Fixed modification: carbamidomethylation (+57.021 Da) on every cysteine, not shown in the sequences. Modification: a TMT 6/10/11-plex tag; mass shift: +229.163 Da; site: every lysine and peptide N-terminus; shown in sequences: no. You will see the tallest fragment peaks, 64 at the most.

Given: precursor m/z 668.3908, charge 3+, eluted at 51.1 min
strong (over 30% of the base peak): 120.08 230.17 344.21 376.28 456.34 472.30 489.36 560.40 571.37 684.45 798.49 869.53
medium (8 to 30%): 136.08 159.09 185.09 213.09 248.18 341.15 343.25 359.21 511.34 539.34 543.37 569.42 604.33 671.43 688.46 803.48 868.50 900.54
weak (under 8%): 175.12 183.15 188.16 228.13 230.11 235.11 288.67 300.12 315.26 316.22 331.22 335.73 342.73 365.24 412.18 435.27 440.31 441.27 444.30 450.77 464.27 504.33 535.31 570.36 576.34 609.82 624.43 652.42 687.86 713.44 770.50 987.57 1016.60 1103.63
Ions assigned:
- 376.28: y1
- 571.37: b3
- 230.17: whole tag
- 798.49: b5
- 489.36: y2
- 684.45: b4
- 120.08: F immonium
- 472.30: b2
- 869.53: b6
- 560.40: y3
- 900.54: y6
- 688.46: y4
- 803.48: y5
- 359.21: b1
- 213.09: internal-PD
- 671.43: y4-17
- 341.15: internal-PDQ
- 543.37: a3
- 185.09: internal-SP
- 1016.60: b7
- 987.57: y7
- 444.30: a2
- 228.13: internal-IN
- 300.12: internal-SPD
- 412.18: internal-PDQA
- 770.50: a5
- 1103.63: b8
- 450.77: y6^2+
- 331.22: a1
- 235.11: internal-FS
Best match: ELVINAFSPDQALK
Match confidence: firm
Mods: only the fixed ones
Mass error: +0.0 ppm
Explained intensity: 69%
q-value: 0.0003
Precursor neutral mass: 2002.151 Da

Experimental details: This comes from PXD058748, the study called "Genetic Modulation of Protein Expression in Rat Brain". Sample organism: Rattus norvegicus. Experimental condition: material: whole brain. The proteins were cleaved with trypsin. The fragmentation method was HCD, and the measurements were made on Orbitrap Fusion.